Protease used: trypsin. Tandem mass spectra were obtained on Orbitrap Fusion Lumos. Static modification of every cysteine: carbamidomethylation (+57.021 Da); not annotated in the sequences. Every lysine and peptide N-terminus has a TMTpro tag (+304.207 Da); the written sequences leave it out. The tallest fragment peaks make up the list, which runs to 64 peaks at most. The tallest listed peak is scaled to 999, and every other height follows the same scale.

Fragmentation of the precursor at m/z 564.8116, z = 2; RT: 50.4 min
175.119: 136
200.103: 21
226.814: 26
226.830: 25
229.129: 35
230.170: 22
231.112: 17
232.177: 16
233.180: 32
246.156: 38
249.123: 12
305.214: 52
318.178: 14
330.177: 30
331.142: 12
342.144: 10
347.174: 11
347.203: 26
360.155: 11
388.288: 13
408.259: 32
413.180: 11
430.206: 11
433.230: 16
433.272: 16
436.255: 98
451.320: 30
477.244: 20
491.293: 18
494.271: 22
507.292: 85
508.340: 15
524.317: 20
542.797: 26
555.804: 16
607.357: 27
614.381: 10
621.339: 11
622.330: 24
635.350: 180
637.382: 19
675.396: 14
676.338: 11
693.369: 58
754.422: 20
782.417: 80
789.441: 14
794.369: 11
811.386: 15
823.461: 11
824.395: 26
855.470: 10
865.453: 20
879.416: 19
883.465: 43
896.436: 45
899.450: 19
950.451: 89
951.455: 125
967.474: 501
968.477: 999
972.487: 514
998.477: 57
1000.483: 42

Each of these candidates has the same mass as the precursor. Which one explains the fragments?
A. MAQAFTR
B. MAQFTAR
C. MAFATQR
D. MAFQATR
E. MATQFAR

MAQFTAR, choice B.

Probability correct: 0.99
Matched peaks: b3 (635.350); y1 (175.119); b1 (436.255); b2 (507.292); b4 (782.417); y6 (693.369); tag ion (305.214); b5 (883.465); y2 (246.156); y2-NH3 (229.129); a1 (408.259); y3-NH3 (330.177); a3 (607.357); y3 (347.203); y5 (622.330); y4 (494.271); b5-H2O (865.453); y4-NH3 (477.244); a4 (754.422); prec-H2O^2 (555.804); y6-NH3 (676.338); a5 (855.470)